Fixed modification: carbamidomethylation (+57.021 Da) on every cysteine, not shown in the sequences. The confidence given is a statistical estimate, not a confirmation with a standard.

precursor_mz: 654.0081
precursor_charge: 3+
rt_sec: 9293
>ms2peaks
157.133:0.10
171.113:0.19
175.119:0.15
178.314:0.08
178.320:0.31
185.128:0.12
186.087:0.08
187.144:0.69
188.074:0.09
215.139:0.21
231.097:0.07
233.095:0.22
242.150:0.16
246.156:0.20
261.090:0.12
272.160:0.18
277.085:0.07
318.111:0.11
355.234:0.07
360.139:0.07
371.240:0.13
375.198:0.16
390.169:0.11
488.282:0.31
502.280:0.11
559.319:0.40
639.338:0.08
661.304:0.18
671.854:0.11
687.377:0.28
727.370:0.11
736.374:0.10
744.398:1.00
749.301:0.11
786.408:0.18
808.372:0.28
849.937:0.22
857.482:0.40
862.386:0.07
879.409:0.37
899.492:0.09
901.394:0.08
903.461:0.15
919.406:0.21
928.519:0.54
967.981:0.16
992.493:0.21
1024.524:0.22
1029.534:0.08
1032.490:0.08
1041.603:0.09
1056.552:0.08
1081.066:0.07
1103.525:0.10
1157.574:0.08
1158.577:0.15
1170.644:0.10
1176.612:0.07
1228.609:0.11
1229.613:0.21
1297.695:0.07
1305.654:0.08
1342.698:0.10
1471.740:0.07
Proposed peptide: GITEEIM[Oxidation]EIALGQALEAR
Confidence: 99%
PTMs: oxidation on M7
Formula: C83H142N22O30S
Monoisotopic mass: 1958.9983 Da
Precursor mass error: +2.1 ppm
Intensity explained: 48%
Bond coverage: 13 of 17
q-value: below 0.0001
Order taken from the database: G1-I2, E4-M7
Peaks accounted for:
internal IA-28 157.133
b(2) 171.113
y(1) 175.119
internal IA 185.128
internal GQ 186.087
internal TE 231.097
internal ALG 242.150
y(2) 246.156
b(3) 272.160
internal M[Oxidation]E 277.085
internal IALG 355.234
internal TEE 360.139
y(3) 375.198
internal EIM[Oxidation] 390.169
y(4) 488.282
y(5) 559.319
y(6) 687.377
y(7)-17 727.370
y(7) 744.398
y(8) 857.482
b(8)-18 901.394
b(8) 919.406
y(9) 928.519
b(9) 1032.490
y(10) 1041.603
b(10) 1103.525
y(11) 1170.644
Likely also present: TLGLALLEGLSDKEALLAFGEHYR, 4+, precursor 654.86. Ions: b(2) 215.139, y(5) 661.304, y(6) 808.372, y(7) 879.409, y(8) 992.493, y(10) 1176.612, y(11) 1305.654

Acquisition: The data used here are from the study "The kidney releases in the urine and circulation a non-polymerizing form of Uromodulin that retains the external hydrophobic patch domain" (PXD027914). The study asks whether a non-polymerizing form of uromodulin that keeps the external hydrophobic patch (THP+EHP) exists in urine and serum. Uromodulin was immunoprecipitated from human urine (after removing polymerizing THP) or from serum and digested with trypsin or chymotrypsin to map its C terminus by LC-MS/MS with different fragmentation modes. Recorded for this sample: organism: Homo sapiens; method: Orbitrap Fusion Lumos, trypsin digest, EThcD. Peptides were generated by digestion with trypsin. MS2 fragmentation method: HCD.